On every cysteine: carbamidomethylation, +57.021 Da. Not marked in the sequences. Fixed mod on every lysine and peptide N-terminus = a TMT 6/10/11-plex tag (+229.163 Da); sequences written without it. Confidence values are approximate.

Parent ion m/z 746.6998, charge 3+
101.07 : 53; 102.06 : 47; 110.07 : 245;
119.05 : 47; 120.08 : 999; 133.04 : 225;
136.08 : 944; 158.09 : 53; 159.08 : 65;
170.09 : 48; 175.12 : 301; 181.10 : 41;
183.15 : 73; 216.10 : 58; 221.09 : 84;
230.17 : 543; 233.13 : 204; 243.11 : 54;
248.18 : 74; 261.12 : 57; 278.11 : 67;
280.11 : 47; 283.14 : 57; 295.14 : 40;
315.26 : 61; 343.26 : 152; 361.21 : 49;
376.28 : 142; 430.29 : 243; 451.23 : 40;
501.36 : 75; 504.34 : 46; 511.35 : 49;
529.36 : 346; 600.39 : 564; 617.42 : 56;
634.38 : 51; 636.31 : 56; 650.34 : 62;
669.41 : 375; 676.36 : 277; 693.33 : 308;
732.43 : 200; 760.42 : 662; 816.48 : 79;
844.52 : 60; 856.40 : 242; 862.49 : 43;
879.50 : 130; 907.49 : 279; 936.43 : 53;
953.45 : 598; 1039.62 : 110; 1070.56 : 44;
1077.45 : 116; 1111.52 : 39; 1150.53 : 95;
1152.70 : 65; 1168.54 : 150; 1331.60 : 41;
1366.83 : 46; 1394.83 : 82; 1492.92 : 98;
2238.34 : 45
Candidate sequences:
1. LSVACFYGGTPYGGQFER | 99%
Mods: only the fixed ones
Formula: C99[13C]4H149N24[15N]O29S
Theoretical neutral mass: 2237.0778 Da
Precursor mass error: -0.1 ppm
Cleavages seen: 14 of 17
Source protein: Nucleolar RNA helicase 2 (DDX21, Q9NR30)
Position in protein: 287-304
Observed mass: 2237.078 Da
Order taken from the database: G9-T10, G14-Q15, F16-E17
Fragment assignments: immonium F at 120.08, immonium Y at 136.08, b5 at 760.42, y8 at 953.45, b4 at 600.39, tag ion at 230.17, b3 at 529.36, y6 at 693.33, y1 at 175.12, b6 at 907.49, b2 at 430.29, y7 at 856.40, immonium C(cam) at 133.04, PY-CO internal at 233.13, a5 at 732.43, b1 at 343.26, y11 at 1168.54, a6 at 879.50, y11-H2O at 1150.53, YG internal at 221.09, a3 at 501.36, YGG internal at 278.11, GT internal at 159.08, a1 at 315.26, GGT internal at 216.10, PY internal at 261.12, y5 at 636.31, GGQ internal at 243.11, y1-NH3 at 158.09, immonium Q at 101.07, y8-NH3 at 936.43, b3-H2O at 511.35, immonium E at 102.06, b7 at 1070.56, y12 at 1331.60, y3 at 451.23, y10 at 1111.52

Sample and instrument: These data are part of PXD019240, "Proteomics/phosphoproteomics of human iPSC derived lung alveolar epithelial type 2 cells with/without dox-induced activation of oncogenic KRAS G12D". The sample was prepared from Homo sapiens. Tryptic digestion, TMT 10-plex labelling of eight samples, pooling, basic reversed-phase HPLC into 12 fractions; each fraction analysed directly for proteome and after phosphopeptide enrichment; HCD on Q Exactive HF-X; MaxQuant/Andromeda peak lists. Experimental condition: strain: iPSC line with NKX2-1 GFP and SFTPC tdTomato reporters; material: iPSC-derived alveolar epithelial type 2 cells; genotype: doxycycline-inducible KRAS G12D in AAVS1; extract: whole proteome; tmt mix: doxycycline vs vehicle. Digestion enzyme: trypsin. The spectra were recorded on Q Exactive HF-X. These are deconvoluted peaks, so an ion of higher charge, the precursor included, can appear at its 1+ m/z.